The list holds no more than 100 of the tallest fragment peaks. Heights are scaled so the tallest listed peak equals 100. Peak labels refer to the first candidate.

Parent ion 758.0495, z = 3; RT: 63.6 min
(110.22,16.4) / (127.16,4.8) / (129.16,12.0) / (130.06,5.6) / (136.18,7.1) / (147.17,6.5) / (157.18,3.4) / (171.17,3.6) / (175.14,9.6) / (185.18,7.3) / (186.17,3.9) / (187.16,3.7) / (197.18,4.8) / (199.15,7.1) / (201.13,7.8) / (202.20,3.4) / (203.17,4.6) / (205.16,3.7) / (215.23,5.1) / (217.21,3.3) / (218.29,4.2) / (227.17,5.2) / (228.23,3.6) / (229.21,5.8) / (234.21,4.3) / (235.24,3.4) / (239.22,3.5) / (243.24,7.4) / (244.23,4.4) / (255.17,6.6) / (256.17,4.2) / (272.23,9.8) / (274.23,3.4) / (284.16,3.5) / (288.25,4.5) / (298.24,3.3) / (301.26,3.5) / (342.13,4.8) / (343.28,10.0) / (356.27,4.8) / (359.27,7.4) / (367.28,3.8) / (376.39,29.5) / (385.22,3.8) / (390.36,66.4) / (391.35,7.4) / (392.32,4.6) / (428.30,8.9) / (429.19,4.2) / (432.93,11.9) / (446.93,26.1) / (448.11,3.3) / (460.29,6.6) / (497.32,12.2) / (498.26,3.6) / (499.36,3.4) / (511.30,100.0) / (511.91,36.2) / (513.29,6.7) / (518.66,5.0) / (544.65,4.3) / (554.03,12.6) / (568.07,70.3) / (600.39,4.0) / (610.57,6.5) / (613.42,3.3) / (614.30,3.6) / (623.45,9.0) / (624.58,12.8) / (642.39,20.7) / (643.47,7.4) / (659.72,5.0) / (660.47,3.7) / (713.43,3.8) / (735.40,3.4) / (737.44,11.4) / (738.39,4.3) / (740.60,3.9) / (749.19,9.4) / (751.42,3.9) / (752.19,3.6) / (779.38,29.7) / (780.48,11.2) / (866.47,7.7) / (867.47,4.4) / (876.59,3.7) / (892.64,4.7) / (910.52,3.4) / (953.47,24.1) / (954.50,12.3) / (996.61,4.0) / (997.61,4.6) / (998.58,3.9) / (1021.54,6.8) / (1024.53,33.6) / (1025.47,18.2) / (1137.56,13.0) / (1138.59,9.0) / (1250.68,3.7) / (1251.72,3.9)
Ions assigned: 110.22 = imm. H, 136.18 = imm. Y, 157.18 = y1-H2O+, 175.14 = y1+, 239.22 = b2-NH3+, 255.17 = y2-NH3+, 272.23 = y2+, 356.27 = a3+, 359.27 = y3+, 367.28 = b3-NH3+, 390.36 = b6++, 446.93 = b7++, 460.29 = y4+, 511.30 = b8++, 513.29 = b4+, 568.07 = b9++, 623.45 = y5+, 624.58 = b10++, 642.39 = b5+, 643.47 = b5+ 13C, 737.44 = y6+, 738.39 = y6+ 13C, 779.38 = b6+, 780.48 = b6+ 13C, 866.47 = y7+, 867.47 = y7+ 13C, 892.64 = b7+, 953.47 = y8+, 954.50 = y8+ 13C, 1021.54 = b8+, 1024.53 = y9+, 1025.47 = y9+ 13C, 1137.56 = y10+, 1138.59 = y10+ 13C, 1250.68 = y11+
Best match: VRQEEHIELIASENYTSPR with an M+1 precursor
Reliability: 90%
Next best: LLEGRLPDGADLSRMQDGSNK (5%)
More than one sequence is compatible with the scan.
Elemental formula: C97H155N29O34 | Bonds covered: 15 of 18 | Precursor neutral mass: 2271.127 Da (M+1 peak) | Stretches of unproven order: V1-E4

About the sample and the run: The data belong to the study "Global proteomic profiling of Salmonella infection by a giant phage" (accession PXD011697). Organism: Salmonella phage SPN3US. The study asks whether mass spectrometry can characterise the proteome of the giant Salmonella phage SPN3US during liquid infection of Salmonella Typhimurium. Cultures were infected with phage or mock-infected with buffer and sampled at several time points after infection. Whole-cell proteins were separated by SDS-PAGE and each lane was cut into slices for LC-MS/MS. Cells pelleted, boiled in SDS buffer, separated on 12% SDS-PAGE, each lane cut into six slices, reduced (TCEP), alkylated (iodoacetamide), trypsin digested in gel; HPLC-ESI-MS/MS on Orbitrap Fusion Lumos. The sample: material: cells; medium: M9CA medium with glucose. Cleavage enzyme: trypsin. Analysis was carried out on Orbitrap Fusion Lumos. Expect fragment mass errors of up to 0.5 m/z.